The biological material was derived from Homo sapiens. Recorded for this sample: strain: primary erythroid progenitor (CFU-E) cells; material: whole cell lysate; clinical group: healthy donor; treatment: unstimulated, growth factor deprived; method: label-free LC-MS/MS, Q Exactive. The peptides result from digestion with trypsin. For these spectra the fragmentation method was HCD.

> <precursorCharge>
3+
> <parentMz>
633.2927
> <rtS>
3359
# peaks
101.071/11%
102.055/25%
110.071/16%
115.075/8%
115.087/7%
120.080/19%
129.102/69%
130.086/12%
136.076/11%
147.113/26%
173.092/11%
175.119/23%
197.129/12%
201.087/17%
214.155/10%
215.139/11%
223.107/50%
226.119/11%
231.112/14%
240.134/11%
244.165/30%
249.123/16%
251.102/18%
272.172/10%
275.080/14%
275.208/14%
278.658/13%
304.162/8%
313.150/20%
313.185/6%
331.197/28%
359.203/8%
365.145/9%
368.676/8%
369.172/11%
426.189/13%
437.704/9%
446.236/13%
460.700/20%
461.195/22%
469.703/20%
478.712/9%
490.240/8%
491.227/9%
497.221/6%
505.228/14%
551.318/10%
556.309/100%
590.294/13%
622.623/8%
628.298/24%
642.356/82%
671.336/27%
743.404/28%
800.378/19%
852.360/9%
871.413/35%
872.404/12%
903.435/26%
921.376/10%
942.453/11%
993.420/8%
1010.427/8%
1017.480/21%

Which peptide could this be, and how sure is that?
QLEHVM(ox)DSAAEDPQSPK, confident

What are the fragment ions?
ion	m/z
y5+	556.309
y1-H2O+	129.102
y8+	871.413
y2+	244.165
y3+	331.197
y6+	671.336
y1+	147.113
immonium E	102.055
b8-H2O++	469.703
internal PQS	313.150
y7+	800.378
internal AE	201.087
immonium H	110.071
b9-H2O++	505.228
y5++	278.658
b5-NH3+	590.294
b7-H2O++	426.189
y1-NH3+	130.086
y9+	942.453
internal PQ	226.119
internal AE-CO	173.092
a1+	101.071
a2+	214.155
b4-NH3+	491.227
b7-NH3+	852.360
b8++	478.712
b4-H2O+	490.240
b9-NH3+	1010.427
b5++	304.162
b6-H2O++	368.676
y3-H2O+	313.185

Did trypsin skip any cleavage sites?
No site was missed.

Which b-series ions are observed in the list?
b5 and b8.